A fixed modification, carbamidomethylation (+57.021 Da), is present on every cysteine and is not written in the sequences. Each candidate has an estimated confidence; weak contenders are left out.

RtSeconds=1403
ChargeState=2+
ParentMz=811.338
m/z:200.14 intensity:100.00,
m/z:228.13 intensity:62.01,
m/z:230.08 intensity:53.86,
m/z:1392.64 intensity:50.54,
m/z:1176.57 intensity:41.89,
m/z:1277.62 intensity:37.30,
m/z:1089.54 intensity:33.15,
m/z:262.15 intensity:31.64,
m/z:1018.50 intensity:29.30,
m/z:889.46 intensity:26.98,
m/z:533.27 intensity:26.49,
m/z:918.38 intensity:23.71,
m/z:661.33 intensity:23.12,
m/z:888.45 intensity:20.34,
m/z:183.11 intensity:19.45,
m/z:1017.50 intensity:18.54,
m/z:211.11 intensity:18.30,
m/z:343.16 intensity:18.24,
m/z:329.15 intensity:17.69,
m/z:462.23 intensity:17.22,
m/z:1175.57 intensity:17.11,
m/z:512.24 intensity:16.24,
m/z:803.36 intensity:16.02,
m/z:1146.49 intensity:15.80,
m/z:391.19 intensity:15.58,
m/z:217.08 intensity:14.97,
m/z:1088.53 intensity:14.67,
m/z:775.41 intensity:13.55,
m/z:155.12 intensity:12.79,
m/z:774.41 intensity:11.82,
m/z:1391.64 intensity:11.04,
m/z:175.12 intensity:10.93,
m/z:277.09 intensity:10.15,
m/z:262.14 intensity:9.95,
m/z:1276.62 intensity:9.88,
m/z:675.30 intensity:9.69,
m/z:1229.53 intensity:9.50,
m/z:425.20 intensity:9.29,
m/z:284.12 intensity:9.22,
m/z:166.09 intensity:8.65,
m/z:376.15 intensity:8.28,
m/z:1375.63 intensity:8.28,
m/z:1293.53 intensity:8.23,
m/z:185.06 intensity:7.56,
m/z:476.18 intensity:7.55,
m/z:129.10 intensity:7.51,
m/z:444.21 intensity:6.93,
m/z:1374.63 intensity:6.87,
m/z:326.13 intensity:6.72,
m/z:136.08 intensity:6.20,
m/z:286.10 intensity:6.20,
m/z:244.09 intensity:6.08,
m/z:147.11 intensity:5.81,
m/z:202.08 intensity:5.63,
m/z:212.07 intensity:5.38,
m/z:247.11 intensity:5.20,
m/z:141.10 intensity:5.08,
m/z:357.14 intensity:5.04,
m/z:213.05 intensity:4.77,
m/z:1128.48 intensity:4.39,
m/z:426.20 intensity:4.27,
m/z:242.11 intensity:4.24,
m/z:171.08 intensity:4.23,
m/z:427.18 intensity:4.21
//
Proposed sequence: DNVM[+15.9949]EVDGAYSYDK
How sure: 0.99
Modifications: oxidation on M4
Formula: C68H100N16O28S
Monoisotopic mass: 1620.6614 Da
Cleavages seen: 10 of 13
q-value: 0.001
Protein: Extracellular solute-binding protein family 1 (Cthe_1020, A3DE73)
Residues: 425-438
Peptide ends: one end was not made by the enzyme
Order not shown by the fragments: D1-N2, E5-V6, G8-A9
Fragment ions: {"y1-H2O": 129.10, "immonium Y": 136.08, "y1": 147.11, "a2": 202.08, "b2-H2O": 212.07, "b2-NH3": 213.05, "b2": 230.08, "internal DGA": 244.09, "y2": 262.14, "b3": 329.15, "internal VDGA": 343.16, "internal VM[+15.9949]E": 376.15, "y3": 425.20, "b4": 476.18, "y4": 512.24, "y5": 675.30, "y7": 803.36, "y8": 918.38, "y10-H2O": 1128.48, "y10": 1146.49, "y11-CH4SO": 1229.53, "y11": 1293.53}

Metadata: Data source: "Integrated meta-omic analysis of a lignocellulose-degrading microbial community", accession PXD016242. Digestion protease: trypsin. The instrument in this experiment was Q Exactive; ions were fragmented by HCD.